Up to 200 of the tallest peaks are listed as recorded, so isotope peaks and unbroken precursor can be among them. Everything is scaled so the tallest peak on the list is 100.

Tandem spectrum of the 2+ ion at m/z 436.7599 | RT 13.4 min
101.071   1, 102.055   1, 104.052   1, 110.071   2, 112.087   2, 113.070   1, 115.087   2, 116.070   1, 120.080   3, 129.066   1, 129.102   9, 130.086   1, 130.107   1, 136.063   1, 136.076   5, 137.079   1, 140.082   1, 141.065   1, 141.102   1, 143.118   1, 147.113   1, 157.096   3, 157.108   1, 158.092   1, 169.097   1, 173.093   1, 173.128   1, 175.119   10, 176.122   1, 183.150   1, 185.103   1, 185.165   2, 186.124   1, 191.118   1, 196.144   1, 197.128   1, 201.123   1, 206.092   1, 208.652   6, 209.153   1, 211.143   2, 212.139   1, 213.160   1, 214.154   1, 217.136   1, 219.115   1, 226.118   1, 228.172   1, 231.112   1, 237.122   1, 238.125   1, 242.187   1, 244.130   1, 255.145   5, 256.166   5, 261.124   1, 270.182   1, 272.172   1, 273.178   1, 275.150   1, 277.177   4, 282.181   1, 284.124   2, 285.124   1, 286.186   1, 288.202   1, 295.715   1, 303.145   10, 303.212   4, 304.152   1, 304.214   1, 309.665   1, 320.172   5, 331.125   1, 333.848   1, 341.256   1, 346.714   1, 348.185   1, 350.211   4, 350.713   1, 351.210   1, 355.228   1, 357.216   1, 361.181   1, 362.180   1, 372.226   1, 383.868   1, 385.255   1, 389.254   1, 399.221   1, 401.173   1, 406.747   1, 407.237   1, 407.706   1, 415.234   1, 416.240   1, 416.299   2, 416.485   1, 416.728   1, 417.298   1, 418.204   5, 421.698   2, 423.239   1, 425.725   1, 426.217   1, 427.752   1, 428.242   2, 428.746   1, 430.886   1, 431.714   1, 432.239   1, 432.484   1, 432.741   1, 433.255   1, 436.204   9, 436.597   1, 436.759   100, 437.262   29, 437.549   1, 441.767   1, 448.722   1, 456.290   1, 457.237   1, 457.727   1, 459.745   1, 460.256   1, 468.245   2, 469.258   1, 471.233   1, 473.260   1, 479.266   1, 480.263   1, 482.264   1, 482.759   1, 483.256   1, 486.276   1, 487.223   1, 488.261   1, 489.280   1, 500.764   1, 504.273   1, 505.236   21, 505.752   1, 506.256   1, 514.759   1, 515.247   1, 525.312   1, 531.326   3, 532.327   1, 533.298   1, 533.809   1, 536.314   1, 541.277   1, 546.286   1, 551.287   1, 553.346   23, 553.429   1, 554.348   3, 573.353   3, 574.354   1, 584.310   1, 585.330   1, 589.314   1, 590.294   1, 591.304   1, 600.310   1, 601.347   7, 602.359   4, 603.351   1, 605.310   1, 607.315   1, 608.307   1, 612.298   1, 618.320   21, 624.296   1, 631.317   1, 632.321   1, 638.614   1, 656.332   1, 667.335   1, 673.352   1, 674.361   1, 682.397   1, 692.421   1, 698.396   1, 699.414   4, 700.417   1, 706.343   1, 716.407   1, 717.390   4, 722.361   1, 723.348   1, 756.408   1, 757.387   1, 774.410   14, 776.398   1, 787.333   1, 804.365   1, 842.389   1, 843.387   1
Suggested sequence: YRPALPR
Assignment confidence: firm, 99%
Calculated mass: 871.5028 Da | Explained intensity: 51% | Bond coverage: 6 of 6 | Protein's organism: Akkermansia muciniphila | Order taken from the database: none
Explained peaks:
112.087,Imm-R-NH3
136.076,Imm-Y
137.079,Imm-Y isotope
157.108,y1-H2O
158.092,y1-NH3
175.119,y1
176.122,y1 isotope
255.145,y2-NH3
272.172,y2
273.178,y2 isotope
277.177,y5 2+
282.181,PAL internal
303.145,b2-NH3
304.152,b2-NH3 isotope
320.172,b2
346.714,y6-NH3 2+
355.228,y6 2+
385.255,y3
427.752,prec-H2O 2+
428.242,prec-NH3 2+
428.746,prec-NH3 2+ isotope
436.759,prec 2+
437.262,prec 2+ isotope
456.290,y4
471.233,b4-NH3
488.261,b4
536.314,y5-NH3
553.346,y5
554.348,y5 isotope
573.353,a5
574.354,a5 isotope
601.347,b5
692.421,y6-NH3
698.396,b6
Probable second peptide in the scan: VGVLSGGER (2+), giving b2 157.096, b3 256.166, y3 361.181, y4 418.204, y5 505.236, y6 618.320, y7 717.390, y8 774.410

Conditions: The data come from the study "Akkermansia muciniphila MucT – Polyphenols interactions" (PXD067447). Origin (species): Akkermansia muciniphila ATCC BAA-835. The sample: strain: MucT (ATCC BAA-835); material: cells; medium: basal medium; treatment: vehicle control; time: 21 h. The digestion used trypsin. Mass spectrometer: Orbitrap Exploris 480. Fragmentation method: HCD.